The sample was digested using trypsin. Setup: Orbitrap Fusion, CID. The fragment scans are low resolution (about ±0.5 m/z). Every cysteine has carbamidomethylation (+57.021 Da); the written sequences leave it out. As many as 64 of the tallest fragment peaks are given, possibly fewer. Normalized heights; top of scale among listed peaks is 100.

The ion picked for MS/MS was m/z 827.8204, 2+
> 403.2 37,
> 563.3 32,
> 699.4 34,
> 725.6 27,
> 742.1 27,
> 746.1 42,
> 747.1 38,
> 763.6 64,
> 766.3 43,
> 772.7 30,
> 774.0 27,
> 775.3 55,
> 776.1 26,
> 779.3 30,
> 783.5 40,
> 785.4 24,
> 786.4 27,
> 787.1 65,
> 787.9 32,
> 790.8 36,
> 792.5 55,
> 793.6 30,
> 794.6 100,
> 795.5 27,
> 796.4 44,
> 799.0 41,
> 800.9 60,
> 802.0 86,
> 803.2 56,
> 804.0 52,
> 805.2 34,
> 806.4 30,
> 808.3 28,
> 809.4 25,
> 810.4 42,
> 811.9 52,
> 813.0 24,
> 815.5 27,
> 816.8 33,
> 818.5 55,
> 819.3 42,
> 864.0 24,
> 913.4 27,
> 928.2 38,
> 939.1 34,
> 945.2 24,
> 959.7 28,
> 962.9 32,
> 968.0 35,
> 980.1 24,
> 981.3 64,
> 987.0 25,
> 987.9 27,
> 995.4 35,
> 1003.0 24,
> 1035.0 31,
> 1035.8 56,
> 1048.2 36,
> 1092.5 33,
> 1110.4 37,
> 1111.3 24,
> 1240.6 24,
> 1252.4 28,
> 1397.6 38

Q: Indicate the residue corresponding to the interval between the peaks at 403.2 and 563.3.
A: The observed gap, 160.1, agrees with the residue mass of cysteine (C) with carbamidomethylation, 160.0.

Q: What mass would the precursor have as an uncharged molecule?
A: Subtract 1.00728 from the m/z and multiply the result by 2: 1653.626 Da.

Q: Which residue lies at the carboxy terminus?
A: Arginine, symbol R.

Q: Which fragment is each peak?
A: y3 +PMR 403.2, y4 +C 563.3, y7 +CEE 981.3, y8 +E 1110.4, y11 +GTE 1397.6, y11++ 699.4, y12++ +W 792.5, b9 1092.5, b10 +C 1252.4, b8-H2O 945.2, precursor-H2O++ 818.5, y8 isotope 1111.3

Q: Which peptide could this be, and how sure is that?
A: AWGTEECEECPMR - firm

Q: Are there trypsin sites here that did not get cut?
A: Zero missed sites.

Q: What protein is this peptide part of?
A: Fibrillin-1 (FBN1, P35555), residues 987 to 999.